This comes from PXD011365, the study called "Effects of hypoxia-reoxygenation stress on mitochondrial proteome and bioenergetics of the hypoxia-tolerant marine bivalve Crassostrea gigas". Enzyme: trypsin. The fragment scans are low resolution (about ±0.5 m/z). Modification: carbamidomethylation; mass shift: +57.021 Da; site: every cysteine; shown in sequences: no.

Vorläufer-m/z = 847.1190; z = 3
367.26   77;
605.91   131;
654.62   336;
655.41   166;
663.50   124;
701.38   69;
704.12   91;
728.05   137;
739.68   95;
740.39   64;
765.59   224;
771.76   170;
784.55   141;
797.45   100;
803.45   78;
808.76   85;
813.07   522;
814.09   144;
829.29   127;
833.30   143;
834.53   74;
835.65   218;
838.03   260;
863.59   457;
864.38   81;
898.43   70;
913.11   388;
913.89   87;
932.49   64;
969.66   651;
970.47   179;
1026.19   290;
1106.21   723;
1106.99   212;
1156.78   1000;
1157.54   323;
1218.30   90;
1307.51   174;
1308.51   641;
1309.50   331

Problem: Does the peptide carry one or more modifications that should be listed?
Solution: No modification to report.

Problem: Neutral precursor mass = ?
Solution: 2538.335 Da, the result of (m/z minus 1.00728) times 3.

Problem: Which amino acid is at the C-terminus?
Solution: That is lysine (K).

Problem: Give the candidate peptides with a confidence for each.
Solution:
#1 NLTCILVTGIEDPVRDEVPASIK: secure

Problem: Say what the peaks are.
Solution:
605.91,y11^2
663.50,y12^2
728.05,y13^2
784.55,y14^2
813.07,y15^2
863.59,y16^2
913.11,y17^2
969.66,y18^2
1026.19,y19^2
1106.21,y20^2
1156.78,y21^2
771.76,y21^3
797.45,b7-NH3
898.43,b8-NH3

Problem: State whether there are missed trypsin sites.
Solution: Missed cleavage count: 1; located after R15.